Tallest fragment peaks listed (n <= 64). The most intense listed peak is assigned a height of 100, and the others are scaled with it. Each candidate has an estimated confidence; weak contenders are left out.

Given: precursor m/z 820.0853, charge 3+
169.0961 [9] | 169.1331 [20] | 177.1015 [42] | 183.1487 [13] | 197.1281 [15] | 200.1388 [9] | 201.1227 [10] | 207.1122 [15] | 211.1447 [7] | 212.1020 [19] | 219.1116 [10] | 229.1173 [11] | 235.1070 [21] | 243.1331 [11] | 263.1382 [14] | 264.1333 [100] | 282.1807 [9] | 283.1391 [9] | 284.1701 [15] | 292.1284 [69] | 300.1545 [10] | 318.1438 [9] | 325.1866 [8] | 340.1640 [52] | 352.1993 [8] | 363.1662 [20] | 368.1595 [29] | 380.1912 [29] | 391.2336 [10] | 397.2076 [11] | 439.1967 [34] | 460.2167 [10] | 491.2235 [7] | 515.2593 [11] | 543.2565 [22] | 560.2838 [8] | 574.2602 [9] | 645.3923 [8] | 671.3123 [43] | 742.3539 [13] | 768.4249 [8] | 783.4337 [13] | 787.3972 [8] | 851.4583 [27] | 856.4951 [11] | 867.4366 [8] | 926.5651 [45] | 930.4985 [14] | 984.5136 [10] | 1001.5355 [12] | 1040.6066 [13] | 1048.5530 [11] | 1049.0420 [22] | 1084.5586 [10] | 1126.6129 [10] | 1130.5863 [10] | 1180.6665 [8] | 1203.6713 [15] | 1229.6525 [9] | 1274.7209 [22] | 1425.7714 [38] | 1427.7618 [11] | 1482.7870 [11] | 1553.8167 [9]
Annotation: y2 +HK = 284.17, y7 = 783.43, y8 +F = 930.50, y9 +A = 1001.54, y10 +E = 1130.59, y11 +V = 1229.65, y13 +PV = 1425.77, y14 +Q = 1553.82, y20²⁺ = 1048.55, b2 +(cam)-AY = 292.13, b3 +A = 363.17, b4 +P = 460.22, b6 +GG = 574.26, b7 +P = 671.31, b8 +A = 742.35, y9-NH3 = 984.51, y14-H2O²⁺ = 768.42, a2 = 264.13, int(PGG) = 212.10, int(APGG) = 283.14, int(VEA) = 300.15, int(QPV) = 325.19, int(PGGPA) = 380.19, int(PGGPAY) = 543.26
Proposed sequence: (cam)-AYAPGGPAYQPVVEAFGTDILHK
ID confidence: 0.75
Alternatives: -
Neutral mass: 2457.234 Da

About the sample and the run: Experimental condition: material: liver. The protein sample was treated with trypsin for digestion. The fragmentation method was HCD.